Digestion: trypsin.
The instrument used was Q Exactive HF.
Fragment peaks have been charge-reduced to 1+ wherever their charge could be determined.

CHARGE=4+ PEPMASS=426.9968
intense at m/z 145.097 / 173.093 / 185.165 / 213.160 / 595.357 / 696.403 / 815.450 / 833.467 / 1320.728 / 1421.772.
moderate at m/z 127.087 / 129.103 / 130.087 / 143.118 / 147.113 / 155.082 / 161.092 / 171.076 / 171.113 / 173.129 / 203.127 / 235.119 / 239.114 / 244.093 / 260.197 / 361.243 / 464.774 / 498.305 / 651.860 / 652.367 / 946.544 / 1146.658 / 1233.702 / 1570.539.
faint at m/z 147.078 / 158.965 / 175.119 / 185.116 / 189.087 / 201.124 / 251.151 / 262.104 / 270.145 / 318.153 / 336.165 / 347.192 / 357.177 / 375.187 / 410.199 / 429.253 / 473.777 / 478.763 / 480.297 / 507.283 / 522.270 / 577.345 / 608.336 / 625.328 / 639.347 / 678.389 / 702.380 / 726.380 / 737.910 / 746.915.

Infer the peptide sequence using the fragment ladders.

For precursor m/z 426.9968 and charge 4+: neutral mass 1703.958 Da.

The y ladder begins at 19.018 (water plus a proton) and is read from the C-terminus:
y1 147.113: +128.095 = K
y2 260.197: +113.084 = L/I
y3 361.243: +101.046 = T
y4 498.305: +137.062 = H
y5 595.357: +97.052 = P
y6 696.403: +101.046 = T
y7 833.467: +137.064 = H
y8 946.544: +113.077 = L/I
y10 1146.658: +200.114 = possibly L/I + S, or T + V
y11 1233.702: +87.044 = S
y12 1320.728: +87.026 = S
y13 1421.772: +101.044 = T
How far from the last y ion to MH+? 283.19 = a stretch that the mass alone does not identify

From these steps alone: [283.19 Da]TSS[200.114 Da]LHTPHTLK. I and L are not distinguished.

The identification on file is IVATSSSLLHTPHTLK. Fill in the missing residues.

IVA weighs 283.190, for the gap of 283.19.
SL weighs 200.116, for the gap of 200.114.
The peptide's calculated mass is 1703.957 Da.

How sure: confident, 99%
Peak labels:
y1-H2O: 129.103
y1-NH3: 130.087
internal-VA-CO: 143.118
internal-AT-CO: 145.097
y1: 147.113
internal-AT-H2O: 155.082
internal-TS-CO: 161.092
internal-TS-H2O: 171.076
internal-VA: 171.113
internal-AT: 173.093
internal-SL-CO: 173.129
a2: 185.165
internal-TS: 189.087
internal-SL: 201.124
b2: 213.160
internal-PH: 235.119
internal-HT: 239.114
internal-SSS-H2O: 244.093
internal-LH: 251.151
y2: 260.197
internal-SSS: 262.104
internal-HTP: 336.165
y3: 361.243
internal-SSSL: 375.187
y8-H2O 2+: 464.774
y8 2+: 473.777
y4-H2O: 480.297
y4: 498.305
y5-H2O: 577.345
y5: 595.357
y11-H2O 2+: 608.336
y12-H2O 2+: 651.860
y12-H2O 2+ M+1: 652.367
y6-H2O: 678.389
y6: 696.403
y13-H2O 2+: 702.380
y14-H2O 2+: 737.910
y14 2+: 746.915
y7-H2O: 815.450
y7: 833.467
y8: 946.544
y10: 1146.658
y11: 1233.702
y12: 1320.728
y13: 1421.772